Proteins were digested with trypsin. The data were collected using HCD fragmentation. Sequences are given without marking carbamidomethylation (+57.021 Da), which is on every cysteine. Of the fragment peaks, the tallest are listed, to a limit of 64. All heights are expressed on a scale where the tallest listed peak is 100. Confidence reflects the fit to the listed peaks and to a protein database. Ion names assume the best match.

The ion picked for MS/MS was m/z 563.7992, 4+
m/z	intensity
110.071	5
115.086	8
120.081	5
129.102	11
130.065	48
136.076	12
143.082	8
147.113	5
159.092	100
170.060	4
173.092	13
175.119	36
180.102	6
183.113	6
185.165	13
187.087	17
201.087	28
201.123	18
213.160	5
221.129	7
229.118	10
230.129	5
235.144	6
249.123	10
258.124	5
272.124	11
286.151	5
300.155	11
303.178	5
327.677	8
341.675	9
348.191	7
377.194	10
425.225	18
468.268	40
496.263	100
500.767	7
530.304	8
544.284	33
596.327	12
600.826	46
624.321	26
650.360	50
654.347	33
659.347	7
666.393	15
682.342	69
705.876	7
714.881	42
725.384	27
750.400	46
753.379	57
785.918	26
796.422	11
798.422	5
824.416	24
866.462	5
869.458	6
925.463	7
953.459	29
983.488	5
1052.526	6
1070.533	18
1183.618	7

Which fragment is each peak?
mz,ion
175.119,y1 +R
303.178,y2 +Q
530.304,y4 +NI
659.347,y5 +E
500.767,y8^2 +NAR
544.284,y9^2 +S
600.826,y10^2 +I
650.360,y11^2 +V
714.881,y12^2 +E
750.400,y13^2 +A
785.918,y14^2 +A
425.225,b5
496.263,b6 +A
682.342,b7 +W
341.675,b7^2
753.379,b8 +A
377.194,b8^2
824.416,b9 +A
953.459,b10 +E
1052.526,b11 +V
286.151,y2-NH3
798.422,y6-NH3
869.458,y7-NH3
1070.533,y9-NH3
1183.618,y10-NH3
705.876,y12-H2O^2
468.268,a6
654.347,a7
725.384,a8
796.422,a9
925.463,a10
115.086,internal AA-CO
143.082,internal AA
173.092,internal AE-CO
183.113,internal IS-H2O
185.165,internal VI-CO
201.087,internal AE
201.123,internal IS
213.160,internal VI
229.118,internal EV
230.129,internal AW-CO
258.124,internal AW
272.124,internal AAE
300.155,internal AEV
159.092,imm(W)

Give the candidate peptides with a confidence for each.
RGPGGAWAAEVISNARENIQR
Probability: 99%
Alternative assignments: none

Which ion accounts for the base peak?
The signal at m/z 159.092 corresponds to imm(W), namely the immonium ion of tryptophan.